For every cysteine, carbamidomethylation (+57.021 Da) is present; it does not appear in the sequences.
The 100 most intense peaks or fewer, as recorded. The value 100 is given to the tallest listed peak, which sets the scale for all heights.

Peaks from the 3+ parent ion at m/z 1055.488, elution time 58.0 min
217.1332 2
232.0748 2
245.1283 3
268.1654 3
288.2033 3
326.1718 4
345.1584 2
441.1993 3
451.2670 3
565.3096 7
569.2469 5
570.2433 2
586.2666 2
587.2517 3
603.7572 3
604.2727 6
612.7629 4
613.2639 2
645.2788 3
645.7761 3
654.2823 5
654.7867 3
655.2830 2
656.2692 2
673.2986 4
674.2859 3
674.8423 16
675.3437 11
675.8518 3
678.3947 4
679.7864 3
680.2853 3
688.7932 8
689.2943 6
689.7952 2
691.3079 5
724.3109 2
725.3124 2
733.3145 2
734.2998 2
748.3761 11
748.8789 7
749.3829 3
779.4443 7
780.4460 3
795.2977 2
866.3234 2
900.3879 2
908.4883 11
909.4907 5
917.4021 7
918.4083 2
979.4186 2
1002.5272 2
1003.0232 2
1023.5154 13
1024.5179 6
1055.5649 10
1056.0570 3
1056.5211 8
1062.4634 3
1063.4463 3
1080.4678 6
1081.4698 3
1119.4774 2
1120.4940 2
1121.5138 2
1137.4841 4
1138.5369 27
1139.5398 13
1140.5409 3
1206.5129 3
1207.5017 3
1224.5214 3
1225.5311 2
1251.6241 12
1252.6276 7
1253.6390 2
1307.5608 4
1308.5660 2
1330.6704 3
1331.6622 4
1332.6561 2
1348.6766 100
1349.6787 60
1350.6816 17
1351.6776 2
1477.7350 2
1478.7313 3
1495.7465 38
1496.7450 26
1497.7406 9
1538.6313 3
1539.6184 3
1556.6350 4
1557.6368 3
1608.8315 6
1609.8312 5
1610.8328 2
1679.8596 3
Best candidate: ATIGNM(+15.99)SPEYGSTCAIFPIDDETLNYLR, very high, 99%
Mods: oxidation on M6 | Chemical formula: C137H210N34O48S2 | Intensity explained: 85% | Backbone bonds with an ion: 19 of 27 | Protein match: Aconitate hydratase A (acnA, Q0RP21) | Organism: Frankia alni | Observed mass: 3163.442 Da | Residues the ladder does not order: A1-M6, P8-E9, T13-C14, L27-R28
What each peak is: 1348.68 y11, 1349.68 y11 isotope, 1495.75 y12, 1138.54 y9, 1496.75 y12 isotope, 1350.68 y11 2nd isotope, 674.84 y11(2+), 1139.54 y9 isotope, 1023.52 y8, 1251.62 y10, 748.38 y12(2+), 908.49 y7, 675.34 y11(2+) isotope, 1497.74 y12 2nd isotope, 748.88 y12(2+) isotope, 779.44 y6, 917.40 b9, 1252.63 y10 isotope, 565.31 y4, 1080.47 b10, 1608.83 y13, 1024.52 y8 isotope, 604.27 b6, 1609.83 y13 isotope, 691.31 b7, 909.49 y7 isotope, 1556.64 b15, 1137.48 b11, 1331.66 y11-NH3, 326.17 internal PID, 673.30 b7-H2O, 1307.56 b13-H2O, 678.39 y5, 1062.46 b10-H2O, 441.20 internal PIDD, 451.27 y3, 1081.47 b10 isotope, 749.38 y12(2+) 2nd isotope, 1140.54 y9 2nd isotope, 268.17 b3-H2O, 1330.67 y11-H2O, 1206.51 b12-H2O, 288.20 y2, 1557.64 b15 isotope, 245.13 internal FP, 674.29 b7-NH3, 780.45 y6 isotope, 1063.45 b10-NH3, 1538.63 b15-H2O, 1224.52 b12, 1478.73 y12-NH3, 1207.50 b12-NH3, 587.25 b6-NH3, 1679.86 y14, 1351.68 y11 3rd isotope, 918.41 b9 isotope, 1119.48 b11-H2O, 586.27 b6-H2O, 345.16 internal CAI, 1121.51 y9-NH3, 1477.74 y12-H2O, 232.07 internal CA, 1308.57 b13-H2O isotope, 1253.64 y10 2nd isotope, 1332.66 y11-NH3 isotope, 570.24 internal PIDDE, 1225.53 b12 isotope, 217.13 internal FP-CO, 1610.83 y13 2nd isotope

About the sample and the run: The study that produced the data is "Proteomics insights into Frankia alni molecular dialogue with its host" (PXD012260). Sampled organism(s): Frankia alni ACN14a. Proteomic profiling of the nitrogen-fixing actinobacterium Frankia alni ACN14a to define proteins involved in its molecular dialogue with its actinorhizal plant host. The sample: strain: ACN14a. Digestion: trypsin. Measurements were performed with Q Exactive as the instrument.